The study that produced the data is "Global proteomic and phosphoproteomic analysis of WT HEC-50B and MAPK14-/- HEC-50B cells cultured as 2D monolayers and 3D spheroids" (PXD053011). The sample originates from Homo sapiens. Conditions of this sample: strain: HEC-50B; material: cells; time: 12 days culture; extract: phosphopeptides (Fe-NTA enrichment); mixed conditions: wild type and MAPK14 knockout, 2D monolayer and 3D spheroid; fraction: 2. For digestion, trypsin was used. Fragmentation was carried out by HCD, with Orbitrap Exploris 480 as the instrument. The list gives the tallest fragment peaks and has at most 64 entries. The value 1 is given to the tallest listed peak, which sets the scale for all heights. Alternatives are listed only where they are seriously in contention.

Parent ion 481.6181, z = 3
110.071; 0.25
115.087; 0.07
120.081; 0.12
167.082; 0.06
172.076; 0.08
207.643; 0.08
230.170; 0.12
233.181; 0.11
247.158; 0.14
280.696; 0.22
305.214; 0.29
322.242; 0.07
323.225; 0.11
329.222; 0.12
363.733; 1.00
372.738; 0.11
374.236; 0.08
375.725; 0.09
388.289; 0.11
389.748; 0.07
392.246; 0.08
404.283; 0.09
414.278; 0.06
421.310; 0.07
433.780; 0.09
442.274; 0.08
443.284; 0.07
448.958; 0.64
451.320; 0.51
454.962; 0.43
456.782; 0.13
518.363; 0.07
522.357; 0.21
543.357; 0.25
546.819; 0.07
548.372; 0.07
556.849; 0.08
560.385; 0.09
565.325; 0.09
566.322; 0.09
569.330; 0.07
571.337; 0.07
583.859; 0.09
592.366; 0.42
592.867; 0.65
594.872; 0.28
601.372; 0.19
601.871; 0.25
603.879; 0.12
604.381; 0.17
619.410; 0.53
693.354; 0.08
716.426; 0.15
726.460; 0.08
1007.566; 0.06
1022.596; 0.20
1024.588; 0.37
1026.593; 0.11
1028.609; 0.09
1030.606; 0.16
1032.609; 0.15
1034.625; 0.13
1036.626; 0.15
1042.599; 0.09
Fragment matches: 280.696 [b(2)++]; 305.214 [cleaved tag]; 329.222 [b(3)++]; 363.733 [b(4)-H3PO4++]; 404.283 [b(1)]; 448.958 [p-H3PO4+++]; 451.320 [y(1)]; 522.357 [y(2)]; 543.357 [b(2)-NH3]; 560.385 [b(2)]; 619.410 [y(3)]; 726.460 [b(4)-H3PO4]
Top hit: [TMTpro]-VRPS[Phospho]PAK[TMTpro]
Estimated confidence: 0.99
Runners-up: n/a
Modifications: a TMTpro tag on the N-terminus, phosphorylation on S4 and a TMTpro tag on K7
Bond coverage: 6 of 6
Protein match: Telomeric repeat-binding factor 2-interacting protein 1 (TERF2IP, Q9NYB0)
Organism: Homo sapiens
Measured neutral mass: 1441.832 Da
Specificity: one end was not made by the enzyme